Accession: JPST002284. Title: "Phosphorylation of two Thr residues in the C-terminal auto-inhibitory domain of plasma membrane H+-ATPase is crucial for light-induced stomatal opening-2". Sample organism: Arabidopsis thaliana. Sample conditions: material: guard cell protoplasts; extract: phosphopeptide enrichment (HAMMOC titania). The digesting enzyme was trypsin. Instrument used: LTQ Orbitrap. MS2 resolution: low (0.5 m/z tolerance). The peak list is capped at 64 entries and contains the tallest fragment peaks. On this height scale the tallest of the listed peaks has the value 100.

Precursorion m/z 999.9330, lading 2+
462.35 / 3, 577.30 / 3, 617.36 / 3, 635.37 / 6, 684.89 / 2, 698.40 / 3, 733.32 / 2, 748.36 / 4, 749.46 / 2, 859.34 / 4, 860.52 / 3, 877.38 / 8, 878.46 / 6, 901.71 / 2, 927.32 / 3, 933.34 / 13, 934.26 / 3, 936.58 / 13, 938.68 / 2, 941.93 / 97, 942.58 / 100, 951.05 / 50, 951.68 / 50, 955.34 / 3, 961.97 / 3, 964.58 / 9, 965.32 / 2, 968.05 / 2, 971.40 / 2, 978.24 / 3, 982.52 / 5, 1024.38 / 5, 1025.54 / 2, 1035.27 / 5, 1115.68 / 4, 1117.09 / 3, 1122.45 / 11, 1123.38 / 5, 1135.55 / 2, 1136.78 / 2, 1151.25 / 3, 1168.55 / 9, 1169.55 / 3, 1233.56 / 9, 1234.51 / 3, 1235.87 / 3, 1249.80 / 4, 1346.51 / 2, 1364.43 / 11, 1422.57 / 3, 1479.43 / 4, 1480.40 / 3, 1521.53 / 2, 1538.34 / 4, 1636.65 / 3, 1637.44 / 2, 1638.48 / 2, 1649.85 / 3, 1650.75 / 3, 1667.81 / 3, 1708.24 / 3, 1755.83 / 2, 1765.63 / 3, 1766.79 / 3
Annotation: 951.05 precursor-98(2+); 1122.45 y(10); 1364.43 y(12); 964.58 b(8); 1168.55 b(10); 1233.56 y(11)-18; 877.38 b(7); 635.37 b(5); 878.46 b(7) 13C; 1024.38 y(10)-98; 1123.38 y(10) 13C; 1035.27 y(9); 748.36 b(6); 859.34 b(7)-18; 1479.43 y(13); 978.24 y(8); 1765.63 b(15); 1636.65 b(14); 1169.55 b(10) 13C; 1766.79 b(15) 13C; 462.35 y(4); 1480.40 y(13) 13C; 1422.57 b(12); 1667.81 b(15)-98; 577.30 y(5); 749.46 b(6) 13C; 733.32 y(7)-98; 1025.54 y(10)-98 13C; 1346.51 y(12)-18
Best match: KYVEDLESGFSS[Phospho]DVESK (prob. 0.60); or KYVEDLESGFS[Phospho]SDVESK (prob. 0.40)
Precursor neutral mass: 1997.851 Da